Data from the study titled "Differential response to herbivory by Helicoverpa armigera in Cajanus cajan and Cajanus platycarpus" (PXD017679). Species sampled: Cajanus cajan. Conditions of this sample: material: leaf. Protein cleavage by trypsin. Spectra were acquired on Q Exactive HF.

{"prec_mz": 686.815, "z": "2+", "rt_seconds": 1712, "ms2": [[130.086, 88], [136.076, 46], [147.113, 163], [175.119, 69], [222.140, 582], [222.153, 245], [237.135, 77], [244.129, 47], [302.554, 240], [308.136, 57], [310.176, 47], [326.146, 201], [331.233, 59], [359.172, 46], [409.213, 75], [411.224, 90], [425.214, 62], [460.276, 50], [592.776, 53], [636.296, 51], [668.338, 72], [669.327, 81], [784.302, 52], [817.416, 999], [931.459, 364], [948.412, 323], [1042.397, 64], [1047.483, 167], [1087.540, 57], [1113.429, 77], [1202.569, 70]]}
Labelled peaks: 130.09 y1-NH3 | 147.11 y1 | 308.14 b3-H2O | 326.15 b3 | 331.23 y3 | 425.21 b4 | 460.28 y4 | 592.78 y10²⁺ | 636.30 y11²⁺ | 784.30 b7 | 948.41 y8 | 1042.40 b9 | 1047.48 y9 | 1113.43 b10
Proposed sequence: TSHVDEDEEALK [very strong]
Chemical formula: C56H89N15O25; Calculated monoisotopic mass: 1371.6154 Da; Bonds covered: 9 of 11; Taxon: Cajanus cajan; Neutral mass: 1371.615 Da; Residues the ladder does not order: D5-D7